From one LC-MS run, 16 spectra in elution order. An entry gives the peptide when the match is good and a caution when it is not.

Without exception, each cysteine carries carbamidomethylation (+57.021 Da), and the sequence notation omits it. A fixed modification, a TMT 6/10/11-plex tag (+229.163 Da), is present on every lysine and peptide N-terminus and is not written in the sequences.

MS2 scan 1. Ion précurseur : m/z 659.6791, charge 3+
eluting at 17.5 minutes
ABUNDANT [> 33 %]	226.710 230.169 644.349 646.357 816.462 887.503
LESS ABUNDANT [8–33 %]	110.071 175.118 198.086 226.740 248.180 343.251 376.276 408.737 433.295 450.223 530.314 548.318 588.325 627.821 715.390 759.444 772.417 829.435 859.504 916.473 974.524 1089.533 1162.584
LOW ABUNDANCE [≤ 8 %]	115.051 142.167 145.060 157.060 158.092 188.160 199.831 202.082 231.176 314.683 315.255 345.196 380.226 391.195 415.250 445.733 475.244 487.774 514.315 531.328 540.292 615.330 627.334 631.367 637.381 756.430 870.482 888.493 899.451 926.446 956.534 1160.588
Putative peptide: LTSDLGASSSGGANN[-17.0265]GK
Estimated probability: 55%
Other possibilities: LTSDLGASSSGGAN[-17.0265]NGK, 15%
Localization is not certain.
Annotation, taking the likeliest candidate: 115.05 int. GG, 145.06 int. SG, 202.08 int. SGG, 230.17 intact tag, 231.18 intact tag iso1, 315.26 a1, 343.25 b1, 376.28 y1, 433.30 y2, 450.22 y8-NH3++, 530.31 y3, 531.33 b3, 627.33 y4-NH3, 644.35 y4, 646.36 b4, 715.39 y5, 759.44 b5, 772.42 y6, 816.46 b6, 829.44 y7, 859.50 a7, 887.50 b7, 888.49 b7 iso1, 899.45 y8-NH3, 916.47 y8, 956.53 b8-H2O, 974.52 b8

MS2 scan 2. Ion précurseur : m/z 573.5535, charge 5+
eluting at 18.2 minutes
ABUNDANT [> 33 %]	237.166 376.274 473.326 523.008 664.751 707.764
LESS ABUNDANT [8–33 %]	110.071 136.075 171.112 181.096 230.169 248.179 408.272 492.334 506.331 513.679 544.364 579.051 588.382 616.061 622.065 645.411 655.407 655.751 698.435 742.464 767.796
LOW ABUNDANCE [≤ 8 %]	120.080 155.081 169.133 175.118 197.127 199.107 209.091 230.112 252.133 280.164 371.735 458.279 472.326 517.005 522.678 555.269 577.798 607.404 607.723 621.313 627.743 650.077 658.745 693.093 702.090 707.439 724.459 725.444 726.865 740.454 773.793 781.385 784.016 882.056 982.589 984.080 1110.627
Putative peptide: EVKPVPTKPVTQEPTAPK isolated at M+1
Estimated probability: 99%
Calculated mass: 2861.7402 Da | Intensity explained: 69%
Annotation: 169.13 int. PV-CO, 171.11 int. PT-CO, 181.10 int. PT-H2O, 197.13 int. PV, 199.11 int. PT, 230.11 int. TQ, 230.17 intact tag, 237.17 y2++, 371.74 y5++, 376.27 y1, 408.27 b3++, 458.28 b2, 473.33 y2, 506.33 b5++, 523.01 b8+++, 544.36 y3, 555.27 int. PVTQE, 588.38 b10+++, 622.07 b11+++, 645.41 y4, 664.75 b12+++, 707.76 b13+++, 724.46 y5-H2O, 742.46 y5, 773.79 b15+++, 784.02 b8++

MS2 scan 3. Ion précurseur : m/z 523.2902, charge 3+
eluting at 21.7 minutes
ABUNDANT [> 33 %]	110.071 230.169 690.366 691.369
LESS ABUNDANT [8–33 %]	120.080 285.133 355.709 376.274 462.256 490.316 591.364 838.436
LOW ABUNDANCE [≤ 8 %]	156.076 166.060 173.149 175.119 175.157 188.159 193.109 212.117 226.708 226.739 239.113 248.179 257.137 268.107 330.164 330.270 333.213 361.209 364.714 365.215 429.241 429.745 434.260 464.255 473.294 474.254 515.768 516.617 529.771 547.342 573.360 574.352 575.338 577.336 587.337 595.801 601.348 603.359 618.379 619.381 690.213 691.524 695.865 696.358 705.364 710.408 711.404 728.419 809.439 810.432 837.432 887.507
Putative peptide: MTLDFHTNK isolated at M+3
Estimated probability: 99%
Calculated mass: 1563.8485 Da | Intensity explained: 87%
Annotation: 110.07 H immonium, 120.08 F immonium, 230.17 intact tag, 239.11 int. HT, 257.14 int. FH-CO, 285.13 int. FH, 330.16 int. TLD, 333.21 a1, 355.71 y4-H2O++, 361.21 b1, 364.71 y4++, 365.22 y4++ iso1, 376.27 y1, 429.24 y5-H2O++, 429.75 y5-H2O++ iso1, 434.26 a2, 462.26 b2, 473.29 y2-NH3, 490.32 y2, 547.34 a3, 573.36 y3-H2O, 575.34 b3, 591.36 y3, 690.37 b4, 691.37 b4 iso1, 710.41 y4-H2O, 711.40 y4-H2O iso1, 728.42 y4, 809.44 a5, 810.43 a5 iso1, 837.43 b5, 838.44 b5 iso1

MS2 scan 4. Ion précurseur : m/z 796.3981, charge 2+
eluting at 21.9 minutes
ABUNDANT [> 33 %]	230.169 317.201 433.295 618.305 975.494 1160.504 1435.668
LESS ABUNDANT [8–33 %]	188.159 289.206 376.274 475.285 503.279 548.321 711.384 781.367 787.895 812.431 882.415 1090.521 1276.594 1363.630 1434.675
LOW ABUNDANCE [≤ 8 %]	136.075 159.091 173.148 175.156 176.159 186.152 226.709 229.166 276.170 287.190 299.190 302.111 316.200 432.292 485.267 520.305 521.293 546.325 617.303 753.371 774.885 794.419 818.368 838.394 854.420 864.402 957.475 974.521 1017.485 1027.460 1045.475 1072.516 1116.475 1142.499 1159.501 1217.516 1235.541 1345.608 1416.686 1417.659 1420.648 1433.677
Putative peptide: SWN[+0.9840]YTCDGK isolated at M+2
Estimated probability: 90%
Calculated mass: 1588.7597 Da | Intensity explained: 55%
Annotation: 136.08 Y immonium, 159.09 W immonium, 230.17 intact tag, 289.21 a1, 302.11 int. WN[+0.9840], 317.20 b1, 376.27 y1, 433.30 y2, 475.29 a2, 485.27 b2-H2O, 503.28 b2, 548.32 y3, 618.31 b3, 753.37 a4, 781.37 b4, 854.42 a5, 864.40 b5-H2O, 882.42 b5

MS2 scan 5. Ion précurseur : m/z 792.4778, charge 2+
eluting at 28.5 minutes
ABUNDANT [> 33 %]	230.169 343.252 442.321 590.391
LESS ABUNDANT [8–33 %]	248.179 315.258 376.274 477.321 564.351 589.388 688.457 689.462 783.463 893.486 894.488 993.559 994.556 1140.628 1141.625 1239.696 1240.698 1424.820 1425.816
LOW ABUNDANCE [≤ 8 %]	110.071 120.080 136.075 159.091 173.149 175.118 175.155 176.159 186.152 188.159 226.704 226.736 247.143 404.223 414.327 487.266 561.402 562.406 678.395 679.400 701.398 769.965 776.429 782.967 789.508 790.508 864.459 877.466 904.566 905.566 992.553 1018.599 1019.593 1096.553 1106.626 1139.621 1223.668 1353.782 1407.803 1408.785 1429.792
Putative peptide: LVFVTNNSTK isolated at M+3
Estimated probability: 99%
Calculated mass: 1579.9339 Da | Intensity explained: 66%
Annotation: 120.08 F immonium, 230.17 intact tag, 315.26 a1, 343.25 b1, 376.27 y1, 414.33 a2, 442.32 b2, 477.32 y2, 564.35 y3, 589.39 b3, 590.39 b3 iso1, 678.40 y4, 679.40 y4 iso1, 688.46 b4, 689.46 b4 iso1, 789.51 b5, 790.51 b5 iso1, 893.49 y6, 894.49 y6 iso1, 992.55 y7, 993.56 y7 iso1, 994.56 y7 iso2, 1139.62 y8, 1140.63 y8 iso1, 1141.63 y8 iso2

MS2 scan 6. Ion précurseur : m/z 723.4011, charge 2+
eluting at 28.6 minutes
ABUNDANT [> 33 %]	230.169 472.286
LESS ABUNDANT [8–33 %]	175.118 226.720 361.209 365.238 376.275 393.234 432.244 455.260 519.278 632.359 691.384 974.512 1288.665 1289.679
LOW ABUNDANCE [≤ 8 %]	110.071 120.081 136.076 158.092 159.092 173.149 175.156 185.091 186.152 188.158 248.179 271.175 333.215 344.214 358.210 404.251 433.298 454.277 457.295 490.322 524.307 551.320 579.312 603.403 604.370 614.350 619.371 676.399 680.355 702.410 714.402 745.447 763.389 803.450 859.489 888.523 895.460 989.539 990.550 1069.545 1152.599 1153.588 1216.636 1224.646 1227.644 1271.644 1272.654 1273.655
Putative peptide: MASILNDPSIR
Estimated probability: 99%
Calculated mass: 1444.7911 Da | Intensity explained: 55% | Specificity: one end was not made by the enzyme
Annotation: 158.09 y1-NH3, 175.12 y1, 185.09 int. PS, 230.17 intact tag, 271.18 y2-NH3, 333.22 a1, 358.21 y3-NH3, 361.21 b1, 404.25 a2, 432.24 b2, 454.28 y4-H2O, 455.26 y4-NH3, 472.29 y4, 519.28 b3, 604.37 a4, 614.35 b4-H2O, 632.36 b4, 714.40 precursor-H2O++, 745.45 b5, 859.49 b6, 974.51 b7

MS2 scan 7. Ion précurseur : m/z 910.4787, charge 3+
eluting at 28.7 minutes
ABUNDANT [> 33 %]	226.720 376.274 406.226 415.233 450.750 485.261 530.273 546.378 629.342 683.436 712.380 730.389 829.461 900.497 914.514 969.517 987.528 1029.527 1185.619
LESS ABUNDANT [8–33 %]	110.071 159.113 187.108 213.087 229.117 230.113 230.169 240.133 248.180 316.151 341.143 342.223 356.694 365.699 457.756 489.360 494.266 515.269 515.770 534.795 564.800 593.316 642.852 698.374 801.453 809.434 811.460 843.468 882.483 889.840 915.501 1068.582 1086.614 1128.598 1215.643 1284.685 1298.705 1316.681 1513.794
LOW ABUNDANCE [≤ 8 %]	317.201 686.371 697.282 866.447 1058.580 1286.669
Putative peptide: GGADVTVASVETQVGVDACHGIK isolated at M+1
Estimated probability: 98%
Calculated mass: 2727.4267 Da | Intensity explained: 69%
Annotation: 110.07 H immonium, 159.11 int. SV-CO, 187.11 int. SV, 229.12 int. VE, 230.11 int. TQ, 230.17 intact tag, 316.15 int. DVT, 342.22 y4++, 376.27 y1, 457.76 y6++, 489.36 y2, 515.27 y7++, 515.77 y7++ iso1, 530.27 b4, 546.38 y3, 564.80 y8++, 593.32 y9++, 629.34 b5, 642.85 y10++, 683.44 y4, 712.38 b6-H2O, 730.39 b6, 801.45 a7, 829.46 b7, 843.47 y5, 882.48 b8-H2O, 900.50 b8, 914.51 y6, 969.52 b9-H2O, 987.53 b9, 1029.53 y7, 1068.58 b10-H2O, 1128.60 y8, 1185.62 y9, 1215.64 b11, 1284.69 y10, 1316.68 b12, 1513.79 y12

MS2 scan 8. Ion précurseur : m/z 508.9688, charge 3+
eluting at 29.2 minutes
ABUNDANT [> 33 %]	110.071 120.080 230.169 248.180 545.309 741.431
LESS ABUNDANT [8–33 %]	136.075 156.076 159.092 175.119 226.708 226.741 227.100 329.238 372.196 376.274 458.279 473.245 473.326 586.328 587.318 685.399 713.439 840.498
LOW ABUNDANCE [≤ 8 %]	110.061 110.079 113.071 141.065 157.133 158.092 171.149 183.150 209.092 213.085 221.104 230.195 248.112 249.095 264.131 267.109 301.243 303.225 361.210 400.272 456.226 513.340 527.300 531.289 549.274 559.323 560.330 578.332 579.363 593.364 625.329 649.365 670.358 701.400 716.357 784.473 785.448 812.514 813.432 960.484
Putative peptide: VESPVVVITGAS[-18.0106]R
Estimated probability: 50%
Other possibilities: VESPVVVIT[-18.0106]GASR, 30%
Localization is not certain.
Annotation, taking the likeliest candidate: 158.09 y3++, 175.12 y1, 230.17 intact tag, 301.24 a1, 329.24 b1, 372.20 y4, 458.28 b2, 473.25 y5, 527.30 b3-H2O, 545.31 b3, 586.33 y6, 685.40 y7, 713.44 a5, 741.43 b5, 784.47 y8, 812.51 a6, 840.50 b6

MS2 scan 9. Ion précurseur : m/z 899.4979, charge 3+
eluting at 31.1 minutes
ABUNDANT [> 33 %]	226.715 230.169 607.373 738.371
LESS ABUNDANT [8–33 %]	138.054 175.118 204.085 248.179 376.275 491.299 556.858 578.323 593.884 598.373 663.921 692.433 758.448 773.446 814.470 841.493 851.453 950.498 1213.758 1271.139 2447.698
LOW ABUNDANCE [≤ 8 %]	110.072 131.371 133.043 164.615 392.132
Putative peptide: KLPSVETLGCTTVICSDK isolated at M+1
Estimated probability: 99%
Calculated mass: 2694.4905 Da | Intensity explained: 54%
Annotation: 133.04 C(cam) immonium, 230.17 intact tag, 376.28 y1, 491.30 y2, 556.86 b6++, 578.32 y3, 598.37 b7-H2O++, 607.37 b7++, 663.92 b8++, 692.43 b9++, 738.37 y4, 814.47 b11-NH3++, 851.45 y5, 950.50 y6, 1213.76 b7

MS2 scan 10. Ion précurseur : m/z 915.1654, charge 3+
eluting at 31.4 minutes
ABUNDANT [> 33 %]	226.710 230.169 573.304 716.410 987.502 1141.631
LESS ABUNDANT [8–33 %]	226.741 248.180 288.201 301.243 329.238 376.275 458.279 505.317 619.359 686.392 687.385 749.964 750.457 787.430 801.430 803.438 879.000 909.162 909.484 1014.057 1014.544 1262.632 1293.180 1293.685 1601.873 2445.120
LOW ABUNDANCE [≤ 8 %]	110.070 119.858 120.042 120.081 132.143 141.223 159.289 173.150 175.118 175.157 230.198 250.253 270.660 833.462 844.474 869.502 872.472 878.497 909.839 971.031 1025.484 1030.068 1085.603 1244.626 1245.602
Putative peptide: VEDLWDEQKPQLSPNEK isolated at M+1
Estimated probability: 99%
Calculated mass: 2741.4844 Da | Intensity explained: 67%
Annotation: 230.17 intact tag, 301.24 a1, 329.24 b1, 376.28 y1, 458.28 b2, 505.32 y2, 573.30 b3, 619.36 y3, 686.39 b4, 687.39 b4 iso1, 716.41 y4, 749.96 y9++, 750.46 y9++ iso1, 801.43 b9++, 803.44 y5, 844.47 a5, 869.50 y11-H2O++, 872.47 b5, 878.50 y11++, 879.00 y11++ iso1, 909.16 precursor-NH3+++, 909.48 precursor-NH3+++ iso1, 987.50 b6, 1014.06 b13++, 1014.54 b13++ iso1, 1085.60 y14++, 1141.63 y8, 1244.63 b8, 1601.87 b9

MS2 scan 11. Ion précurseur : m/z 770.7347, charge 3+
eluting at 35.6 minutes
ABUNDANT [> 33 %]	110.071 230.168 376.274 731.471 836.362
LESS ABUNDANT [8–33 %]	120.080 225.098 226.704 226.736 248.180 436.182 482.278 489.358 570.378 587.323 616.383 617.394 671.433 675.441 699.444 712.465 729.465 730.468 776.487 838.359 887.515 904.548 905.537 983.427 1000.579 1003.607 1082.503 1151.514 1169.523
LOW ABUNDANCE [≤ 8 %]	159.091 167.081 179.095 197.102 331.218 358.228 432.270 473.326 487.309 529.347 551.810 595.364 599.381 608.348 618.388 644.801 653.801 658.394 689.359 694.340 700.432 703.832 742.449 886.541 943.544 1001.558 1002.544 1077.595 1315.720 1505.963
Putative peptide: TTCEDFVSHVQTWLK isolated at M+1
Estimated probability: 99%
Calculated mass: 2308.1927 Da | Intensity explained: 56%
Annotation: 110.07 H immonium, 120.08 F immonium, 159.09 W immonium, 197.10 int. SH-CO, 225.10 int. SH, 230.17 intact tag, 331.22 b1, 376.27 y1, 432.27 b2, 489.36 y2, 644.80 b9-H2O++, 653.80 b9++, 675.44 y3, 694.34 b10-H2O++, 776.49 y4, 836.36 b5, 886.54 y5-H2O, 887.52 y5-NH3, 904.55 y5, 905.54 y5 iso1, 983.43 b6, 1003.61 y6, 1082.50 b7, 1151.51 b8-H2O, 1169.52 b8

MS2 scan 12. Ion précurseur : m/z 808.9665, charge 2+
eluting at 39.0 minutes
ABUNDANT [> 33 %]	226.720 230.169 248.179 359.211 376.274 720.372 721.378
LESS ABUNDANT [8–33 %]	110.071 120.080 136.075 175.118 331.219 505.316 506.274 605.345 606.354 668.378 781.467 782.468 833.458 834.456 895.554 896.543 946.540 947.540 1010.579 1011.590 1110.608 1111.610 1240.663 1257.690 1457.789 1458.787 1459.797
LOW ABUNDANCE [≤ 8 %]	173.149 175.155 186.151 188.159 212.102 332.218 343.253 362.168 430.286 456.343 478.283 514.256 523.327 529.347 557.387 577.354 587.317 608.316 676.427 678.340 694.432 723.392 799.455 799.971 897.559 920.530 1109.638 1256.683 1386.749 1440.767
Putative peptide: EFVDIIYEK isolated at M+3
Estimated probability: 99%
Calculated mass: 1612.9118 Da | Intensity explained: 56%
Annotation: 120.08 F immonium, 136.08 Y immonium, 230.17 intact tag, 331.22 a1, 332.22 a1 iso1, 359.21 b1, 362.17 int. FVD, 376.27 y1, 478.28 a2, 505.32 y2, 506.27 b2, 577.35 a3, 605.35 b3, 606.35 b3 iso1, 668.38 y3, 720.37 b4, 721.38 b4 iso1, 781.47 y4, 782.47 y4 iso1, 833.46 b5, 834.46 b5 iso1, 946.54 b6, 947.54 b6 iso1

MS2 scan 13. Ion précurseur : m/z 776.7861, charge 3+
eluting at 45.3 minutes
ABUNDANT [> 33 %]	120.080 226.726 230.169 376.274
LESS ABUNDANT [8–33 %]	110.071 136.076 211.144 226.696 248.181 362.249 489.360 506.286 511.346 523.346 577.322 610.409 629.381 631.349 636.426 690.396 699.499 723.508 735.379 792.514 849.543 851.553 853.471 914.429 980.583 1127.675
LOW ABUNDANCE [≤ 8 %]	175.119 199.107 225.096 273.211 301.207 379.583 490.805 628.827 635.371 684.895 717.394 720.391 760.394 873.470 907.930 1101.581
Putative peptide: APIVLQEFVN[+0.9840]HGGVIFK isolated at M+1
Estimated probability: 90%
Calculated mass: 2326.3455 Da | Intensity explained: 47%
Annotation: 110.07 H immonium, 120.08 F immonium, 230.17 intact tag, 273.21 a1, 301.21 b1, 376.27 y1, 511.35 b3, 523.35 y2, 610.41 b4, 636.43 y3, 723.51 b5, 792.51 y5, 849.54 y6, 851.55 b6, 980.58 b7, 1127.68 b8

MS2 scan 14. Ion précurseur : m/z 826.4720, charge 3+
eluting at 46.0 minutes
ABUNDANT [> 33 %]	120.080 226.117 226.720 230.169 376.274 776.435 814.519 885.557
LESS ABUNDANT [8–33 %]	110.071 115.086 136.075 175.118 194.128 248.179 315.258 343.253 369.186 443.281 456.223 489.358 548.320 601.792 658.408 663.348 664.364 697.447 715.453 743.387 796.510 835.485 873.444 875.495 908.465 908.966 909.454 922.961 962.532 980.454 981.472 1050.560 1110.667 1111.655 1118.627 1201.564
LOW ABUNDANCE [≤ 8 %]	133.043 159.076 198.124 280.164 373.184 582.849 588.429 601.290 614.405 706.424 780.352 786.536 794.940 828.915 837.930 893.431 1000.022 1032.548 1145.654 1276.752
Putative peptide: LTLGTVAPQFTGVSVIDGDK isolated at M+1
Estimated probability: 99%
Calculated mass: 2475.3990 Da | Intensity explained: 55%
Annotation: 120.08 F immonium, 159.08 int. GT, 198.12 int. PQ-CO, 226.12 int. PQ, 230.17 intact tag, 315.26 a1, 343.25 b1, 373.18 int. PQF, 376.27 y1, 548.32 y3, 614.41 b4, 663.35 y4, 697.45 b5-H2O, 715.45 b5, 776.44 y5, 786.54 a6, 796.51 b6-H2O, 814.52 b6, 875.50 y6, 885.56 b7, 962.53 y7, 1110.67 b9, 1111.66 b9 iso1, 1118.63 y9

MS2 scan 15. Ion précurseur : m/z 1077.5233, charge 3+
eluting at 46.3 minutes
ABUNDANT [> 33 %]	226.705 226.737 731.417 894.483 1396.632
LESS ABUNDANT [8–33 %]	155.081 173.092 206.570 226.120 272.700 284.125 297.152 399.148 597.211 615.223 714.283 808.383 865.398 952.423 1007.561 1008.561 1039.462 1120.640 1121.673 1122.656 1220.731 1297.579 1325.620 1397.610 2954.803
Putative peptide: WNYDGSSTGQAPGEDSEVILYPQAIFR isolated at M+1
Estimated probability: 90%
Calculated mass: 3228.5567 Da | Intensity explained: 59%
Annotation: 155.08 int. PG, 226.12 int. PQ, 284.13 int. PGE, 297.15 int. QAP, 399.15 int. PGED, 615.22 int. PGEDSE, 731.42 y6, 808.38 b4, 865.40 b5, 894.48 y7, 952.42 b6, 1007.56 y8, 1008.56 y8 iso1, 1039.46 b7, 1120.64 y9, 1297.58 a10, 1325.62 b10, 1396.63 b11

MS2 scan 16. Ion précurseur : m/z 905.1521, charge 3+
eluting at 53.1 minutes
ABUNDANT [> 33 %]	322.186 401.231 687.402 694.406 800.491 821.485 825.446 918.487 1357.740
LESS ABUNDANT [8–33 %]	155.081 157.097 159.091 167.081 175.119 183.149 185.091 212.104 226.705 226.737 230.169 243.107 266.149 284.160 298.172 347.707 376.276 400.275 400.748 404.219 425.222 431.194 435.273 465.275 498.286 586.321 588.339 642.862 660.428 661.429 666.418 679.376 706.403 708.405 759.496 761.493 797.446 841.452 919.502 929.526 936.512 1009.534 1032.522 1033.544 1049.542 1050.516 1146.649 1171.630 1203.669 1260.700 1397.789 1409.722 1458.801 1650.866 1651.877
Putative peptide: GNPPVMPSVM[+15.9949]TPGGPLDLSSVLFR
Estimated probability: 90%
Calculated mass: 2712.4182 Da | Intensity explained: 53%
Annotation: 155.08 int. PG, 157.10 int. PS-CO, 167.08 int. PS-H2O, 175.12 y1, 185.09 int. PS, 212.10 int. NP, 230.17 intact tag, 266.15 int. PSV-H2O, 284.16 int. PSV, 322.19 y2, 401.23 b2, 425.22 int. PPVM, 431.19 int. PSVM[+15.9949], 435.27 y3, 498.29 b3, 666.42 a5, 679.38 y13++, 694.41 b5, 708.41 y6, 797.45 a6, 821.49 y7, 825.45 b6, 936.51 y8, 1009.53 b8, 1146.65 y10, 1203.67 y11, 1260.70 y12, 1357.74 y13, 1458.80 y14

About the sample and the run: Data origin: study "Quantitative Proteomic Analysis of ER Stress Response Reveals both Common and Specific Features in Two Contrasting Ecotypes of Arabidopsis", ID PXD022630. Sampled organism(s): Arabidopsis thaliana. The sample: material: whole seedlings. Enzyme: trypsin. Setup: Q Exactive, HCD.